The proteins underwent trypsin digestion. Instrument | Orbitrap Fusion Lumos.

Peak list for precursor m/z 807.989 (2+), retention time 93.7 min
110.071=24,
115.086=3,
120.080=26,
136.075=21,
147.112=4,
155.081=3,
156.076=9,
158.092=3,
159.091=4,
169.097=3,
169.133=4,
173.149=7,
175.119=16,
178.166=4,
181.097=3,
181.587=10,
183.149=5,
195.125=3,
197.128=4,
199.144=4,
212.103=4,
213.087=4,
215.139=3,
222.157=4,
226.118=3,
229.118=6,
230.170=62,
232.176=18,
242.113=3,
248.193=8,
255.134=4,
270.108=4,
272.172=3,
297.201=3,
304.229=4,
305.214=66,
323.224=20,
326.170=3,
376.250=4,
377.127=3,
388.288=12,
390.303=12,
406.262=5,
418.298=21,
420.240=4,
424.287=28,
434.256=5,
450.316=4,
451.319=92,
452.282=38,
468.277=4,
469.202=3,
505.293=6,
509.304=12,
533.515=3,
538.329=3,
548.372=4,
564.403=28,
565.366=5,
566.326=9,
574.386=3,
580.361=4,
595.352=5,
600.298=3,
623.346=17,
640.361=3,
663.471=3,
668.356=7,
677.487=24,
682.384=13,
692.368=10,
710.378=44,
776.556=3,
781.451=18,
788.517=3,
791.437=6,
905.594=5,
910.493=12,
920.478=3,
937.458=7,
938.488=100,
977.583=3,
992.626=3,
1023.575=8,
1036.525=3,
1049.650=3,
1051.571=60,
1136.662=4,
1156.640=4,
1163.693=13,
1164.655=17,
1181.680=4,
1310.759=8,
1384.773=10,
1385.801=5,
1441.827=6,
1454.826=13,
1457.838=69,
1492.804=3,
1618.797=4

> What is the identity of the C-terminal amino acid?
That is lysine (K).

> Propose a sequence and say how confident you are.
[+304.2071]-FGGGSVELLK[+304.2071]
Confidence: very high, 99%
Competing matches: n/a

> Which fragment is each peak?
- y1, 451.32
- y2, 564.40
- y3, 677.49
- y5, 905.59
- y6, 992.63
- y7, 1049.65
- y9, 1163.69
- b1, 452.28
- b2, 509.30
- b3, 566.33
- b4, 623.35
- b5, 710.38
- b7, 938.49
- b8, 1051.57
- b9, 1164.66
- y4-H2O, 788.52
- b5-H2O, 692.37
- b6-H2O, 791.44
- b7-H2O, 920.48
- a1, 424.29
- a3, 538.33
- a4, 595.35
- a5, 682.38
- a7, 910.49
- a8, 1023.58
- a9, 1136.66
- VE internal, 229.12
- imm F, 120.08
- whole tag, 305.21

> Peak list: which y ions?
y1, y2, y3, y5, y6, y7 and y9.

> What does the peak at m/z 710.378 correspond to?
m/z 710.378: b5, the first 5 residues (FGGGS), charge 1+.